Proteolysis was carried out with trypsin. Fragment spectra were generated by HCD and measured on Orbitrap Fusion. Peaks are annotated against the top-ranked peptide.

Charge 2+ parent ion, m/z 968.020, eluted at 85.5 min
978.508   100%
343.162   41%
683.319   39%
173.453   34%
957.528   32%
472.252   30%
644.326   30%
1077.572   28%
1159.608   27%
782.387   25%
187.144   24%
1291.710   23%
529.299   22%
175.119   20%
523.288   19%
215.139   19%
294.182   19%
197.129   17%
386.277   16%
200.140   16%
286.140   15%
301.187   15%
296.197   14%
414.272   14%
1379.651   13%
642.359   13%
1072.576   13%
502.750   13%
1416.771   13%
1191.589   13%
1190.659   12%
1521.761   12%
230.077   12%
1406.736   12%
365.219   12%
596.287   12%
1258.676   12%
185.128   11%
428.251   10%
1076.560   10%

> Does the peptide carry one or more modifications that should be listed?
Yes, this peptide has deamidation on N6 and carbamidomethylation on C13.

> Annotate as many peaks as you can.
TI-CO internal at 187.144; VP internal at 197.129; b2 at 200.140; TI internal at 215.139; y2 at 294.182; VPV internal at 296.197; b3 at 301.187; y3 at 365.219; a4 at 386.277; b4 at 414.272; y5 at 523.288; b5 at 529.299; b6 at 644.326; y6 at 683.319; y7 at 782.387; b9 at 957.528; y9 at 978.508; y10 at 1077.572; y11 at 1190.659; y12 at 1291.710; y13 at 1406.736; y14 at 1521.761

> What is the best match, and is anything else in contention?
KATIDN(deam)TIVPVVC(cam)GTAFK
Match confidence: firm, 99%

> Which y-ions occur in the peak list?
y2, y3, y5, y6, y7, y9, y10, y11, y12, y13 and y14.

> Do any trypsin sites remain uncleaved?
Count: 1. Location: after K1.

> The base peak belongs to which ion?
Assignment for m/z 978.508: y9, i.e. the last 9 residues (PVVCGTAFK), charge 1+.

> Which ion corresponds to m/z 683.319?
The peak at m/z 683.319 is assigned to y6, which represents the last 6 residues (CGTAFK), charge 1+.